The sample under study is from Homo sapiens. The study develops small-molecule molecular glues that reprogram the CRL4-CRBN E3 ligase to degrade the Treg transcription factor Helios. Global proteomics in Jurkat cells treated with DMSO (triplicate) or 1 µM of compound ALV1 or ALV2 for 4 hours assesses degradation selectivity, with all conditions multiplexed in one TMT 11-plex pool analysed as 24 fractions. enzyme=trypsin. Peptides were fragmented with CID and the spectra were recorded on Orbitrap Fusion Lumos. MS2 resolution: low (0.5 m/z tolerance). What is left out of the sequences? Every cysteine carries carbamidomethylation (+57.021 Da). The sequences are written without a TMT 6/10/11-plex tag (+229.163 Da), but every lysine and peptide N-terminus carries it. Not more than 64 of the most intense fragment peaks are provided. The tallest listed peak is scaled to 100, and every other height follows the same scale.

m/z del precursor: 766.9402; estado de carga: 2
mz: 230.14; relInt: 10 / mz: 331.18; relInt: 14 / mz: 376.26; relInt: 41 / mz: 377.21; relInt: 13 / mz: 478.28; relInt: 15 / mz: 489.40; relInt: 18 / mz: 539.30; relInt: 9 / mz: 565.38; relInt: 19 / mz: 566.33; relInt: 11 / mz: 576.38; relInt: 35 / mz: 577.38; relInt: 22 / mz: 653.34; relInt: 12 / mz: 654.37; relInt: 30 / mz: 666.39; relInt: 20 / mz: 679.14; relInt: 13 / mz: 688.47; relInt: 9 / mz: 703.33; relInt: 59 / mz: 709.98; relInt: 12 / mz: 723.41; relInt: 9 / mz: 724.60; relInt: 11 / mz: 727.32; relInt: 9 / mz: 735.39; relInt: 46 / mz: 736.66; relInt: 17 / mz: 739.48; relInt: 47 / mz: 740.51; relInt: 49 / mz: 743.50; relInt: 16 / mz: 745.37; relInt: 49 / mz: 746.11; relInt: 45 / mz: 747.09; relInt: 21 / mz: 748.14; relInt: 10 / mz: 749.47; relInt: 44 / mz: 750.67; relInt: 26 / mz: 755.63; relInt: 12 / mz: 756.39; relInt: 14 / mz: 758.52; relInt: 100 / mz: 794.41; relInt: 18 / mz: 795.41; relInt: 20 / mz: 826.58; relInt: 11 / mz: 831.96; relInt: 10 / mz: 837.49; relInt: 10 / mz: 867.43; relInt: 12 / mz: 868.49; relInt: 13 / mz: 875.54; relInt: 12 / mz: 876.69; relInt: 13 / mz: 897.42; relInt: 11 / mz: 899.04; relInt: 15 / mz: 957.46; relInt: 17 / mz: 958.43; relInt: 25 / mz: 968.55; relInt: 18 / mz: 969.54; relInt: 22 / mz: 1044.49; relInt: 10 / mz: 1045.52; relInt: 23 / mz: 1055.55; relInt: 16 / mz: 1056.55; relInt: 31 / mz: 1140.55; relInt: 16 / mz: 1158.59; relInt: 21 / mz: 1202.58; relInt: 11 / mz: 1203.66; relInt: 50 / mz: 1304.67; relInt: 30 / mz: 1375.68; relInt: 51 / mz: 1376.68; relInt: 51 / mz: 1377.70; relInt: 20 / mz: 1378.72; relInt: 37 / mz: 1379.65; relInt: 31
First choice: TFSTQYSLK
Posterior probability: 0.99
Modifications: only the fixed ones; Monoisotopic mass: 1531.8652 Da; Intensity explained: 23%; Protein: Metal regulatory transcription factor 1 (MTF1, Q14872); Protein positions: 299-307; Species: Homo sapiens; Neutral mass: 1531.866 Da; Stretches of unproven order: none
Peak assignments: 376.26 = y1+; 489.40 = y2+; 576.38 = y3+; 739.48 = y4+; 867.43 = y5+; 968.55 = y6+; 1055.55 = y7+; 1202.58 = y8+; 331.18 = b1+; 478.28 = b2+; 565.38 = b3+; 666.39 = b4+; 794.41 = b5+; 957.46 = b6+; 1044.49 = b7+; 1140.55 = b8-NH3+; 377.21 = y1+ iso1